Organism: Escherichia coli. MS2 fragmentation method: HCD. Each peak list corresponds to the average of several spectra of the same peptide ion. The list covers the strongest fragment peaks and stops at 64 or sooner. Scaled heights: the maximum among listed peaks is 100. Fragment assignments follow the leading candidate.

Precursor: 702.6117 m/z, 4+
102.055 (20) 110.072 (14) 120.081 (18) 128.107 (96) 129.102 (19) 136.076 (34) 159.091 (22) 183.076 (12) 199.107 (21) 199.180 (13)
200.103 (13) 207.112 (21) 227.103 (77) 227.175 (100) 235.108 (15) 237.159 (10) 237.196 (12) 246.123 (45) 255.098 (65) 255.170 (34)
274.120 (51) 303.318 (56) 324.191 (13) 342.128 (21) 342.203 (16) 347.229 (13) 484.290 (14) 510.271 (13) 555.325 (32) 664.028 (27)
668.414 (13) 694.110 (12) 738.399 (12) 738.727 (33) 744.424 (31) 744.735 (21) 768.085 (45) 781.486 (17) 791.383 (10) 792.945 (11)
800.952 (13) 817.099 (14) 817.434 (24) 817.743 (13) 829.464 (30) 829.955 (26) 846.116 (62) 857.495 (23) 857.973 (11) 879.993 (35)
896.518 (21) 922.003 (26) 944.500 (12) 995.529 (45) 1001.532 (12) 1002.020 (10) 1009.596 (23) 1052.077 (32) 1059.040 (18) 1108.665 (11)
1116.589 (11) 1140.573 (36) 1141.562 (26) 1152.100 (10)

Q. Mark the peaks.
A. 347.229 y3, 484.290 y4, 555.325 y5, 668.414 y6, 781.486 y7, 896.518 y8, 1009.596 y9, 1108.665 y10, 800.952 y14++, 829.464 y15++, 879.993 y16++, 944.500 y17++, 1001.532 y18++, 1059.040 y19++, 1140.573 y20++, 255.170 b2, 342.203 b3, 129.102 y1-H2O, 237.159 b2-H2O, 324.191 b3-H2O, 510.271 b4-H2O, 128.107 a1, 227.175 a2, 102.055 immonium E, 110.072 immonium H, 136.076 immonium Y, 159.091 immonium W, 829.955 y15++ M+1, 1002.020 y18++ M+1

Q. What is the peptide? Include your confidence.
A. (+42.01)-LVSWYDNETGYSNKVLDLIAHISK (confident, 99%)

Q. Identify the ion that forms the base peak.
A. m/z 227.175 corresponds to a2, i.e. the first 2 residues (LV), charge 1+, minus CO.

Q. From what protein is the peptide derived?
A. Glyceraldehyde-3-phosphate dehydrogenase A (gapA, P0A9B2), residues 308 to 331.

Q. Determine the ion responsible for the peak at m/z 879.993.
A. The identity of the m/z 879.993 peak is y16++: the last 16 residues (TGYSNKVLDLIAHISK), charge 2+.